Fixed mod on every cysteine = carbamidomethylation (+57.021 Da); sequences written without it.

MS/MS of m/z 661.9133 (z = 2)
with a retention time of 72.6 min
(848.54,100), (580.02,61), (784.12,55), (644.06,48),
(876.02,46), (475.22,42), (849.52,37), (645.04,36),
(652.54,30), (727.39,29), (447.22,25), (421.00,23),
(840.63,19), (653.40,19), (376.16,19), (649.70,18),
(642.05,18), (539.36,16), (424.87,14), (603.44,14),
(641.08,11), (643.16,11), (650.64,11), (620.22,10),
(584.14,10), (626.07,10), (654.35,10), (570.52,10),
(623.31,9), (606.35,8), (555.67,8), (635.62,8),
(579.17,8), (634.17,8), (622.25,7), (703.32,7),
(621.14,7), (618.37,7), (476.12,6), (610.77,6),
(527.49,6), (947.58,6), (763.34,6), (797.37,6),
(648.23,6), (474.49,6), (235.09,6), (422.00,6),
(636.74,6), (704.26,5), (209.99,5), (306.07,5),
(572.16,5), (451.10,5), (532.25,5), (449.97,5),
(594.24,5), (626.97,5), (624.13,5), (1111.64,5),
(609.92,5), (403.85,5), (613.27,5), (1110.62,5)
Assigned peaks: y8+ = 848.54; b4+ = 475.22; y8+ isotope = 849.52; y6+ = 652.54; a4+ = 447.22; b3+ = 376.16; y5+ = 539.36; y8++ = 424.87; y10++ = 555.67; b4+ isotope = 476.12; y9+ = 947.58; y9++ = 474.49; b5+ = 572.16; y10+ = 1110.62
Peptide candidates:
  LVYVPVLPGLPR (very high)
PTMs: none | Calculated monoisotopic mass: 1321.8122 Da | Intensity explained: 33% | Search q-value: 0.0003 | Measured neutral mass: 1321.812 Da

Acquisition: Protease for the digest: trypsin. Peptide fragmentation: CID. Fragment masses are of low resolution, good to about 0.5 m/z.